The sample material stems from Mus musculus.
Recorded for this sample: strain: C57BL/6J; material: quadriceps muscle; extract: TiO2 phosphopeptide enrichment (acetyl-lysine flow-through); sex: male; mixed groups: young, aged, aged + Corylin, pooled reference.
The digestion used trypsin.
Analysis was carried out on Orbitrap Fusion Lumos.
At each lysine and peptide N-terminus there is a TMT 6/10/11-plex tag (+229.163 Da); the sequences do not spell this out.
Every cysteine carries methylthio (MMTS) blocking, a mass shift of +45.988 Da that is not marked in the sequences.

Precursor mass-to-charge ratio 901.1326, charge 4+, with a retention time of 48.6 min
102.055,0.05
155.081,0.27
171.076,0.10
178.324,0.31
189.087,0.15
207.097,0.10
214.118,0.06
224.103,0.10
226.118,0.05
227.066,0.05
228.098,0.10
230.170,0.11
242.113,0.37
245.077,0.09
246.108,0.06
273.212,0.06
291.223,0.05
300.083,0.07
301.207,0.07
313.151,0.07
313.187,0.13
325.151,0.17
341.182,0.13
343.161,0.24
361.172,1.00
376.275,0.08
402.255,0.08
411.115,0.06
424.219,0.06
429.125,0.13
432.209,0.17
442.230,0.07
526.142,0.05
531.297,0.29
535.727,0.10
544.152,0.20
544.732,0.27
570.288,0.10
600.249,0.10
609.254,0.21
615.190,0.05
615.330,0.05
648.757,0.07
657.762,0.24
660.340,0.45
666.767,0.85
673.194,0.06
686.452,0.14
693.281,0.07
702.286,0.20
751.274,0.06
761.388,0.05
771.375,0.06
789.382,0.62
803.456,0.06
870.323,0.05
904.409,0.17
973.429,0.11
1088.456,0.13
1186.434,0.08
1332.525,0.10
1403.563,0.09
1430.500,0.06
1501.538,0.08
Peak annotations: 207.097 [y2 +ST]; 361.172 [y4 +PG]; 432.209 [y5 +A]; 301.207 [b1 +A]; 402.255 [b2 +T]; 531.297 [b3 +E]; 660.340 [b4 +E]; 789.382 [b5 +E]; 904.409 [b6 +D]; 1186.434 [b8 +S[Phospho]D]; 1430.500 [b10 +ED]; 1501.538 [b11 +A]; 102.055 [y1-H2O]; 189.087 [y2-H2O]; 246.108 [y3-H2O]; 343.161 [y4-H2O]; 771.375 [b5-H2O]; 973.429 [b7-H3PO4]; 1088.456 [b8-H3PO4]; 1332.525 [b10-H3PO4]; 1403.563 [b11-H3PO4]; 273.212 [a1]; 761.388 [a5]; 155.081 [int PG]; 224.103 [int PSG-H2O]; 226.118 [int APG]; 227.066 [int ED-H2O]; 242.113 [int PSG]; 245.077 [int ED]; 313.151 [int APSG]; 341.182 [int PSGV]; 442.230 [int PSGVT]; 230.170 [whole tag]
Best candidate: ATEEEDS[Phospho]DEDAVLAPSGVTGAGTGDEGDGQAPGST
Match probability: 90%
Molecular formula: C138[13C]4H223N37[15N]O69P
Calculated mass: 3600.4951 Da
Error: +1.7 ppm
Share of listed intensity explained: 57%
Bond coverage: 12 of 34
Stretches of unproven order: S7-D8, E9-D10, V12-Q30, P32-G33, S34-T35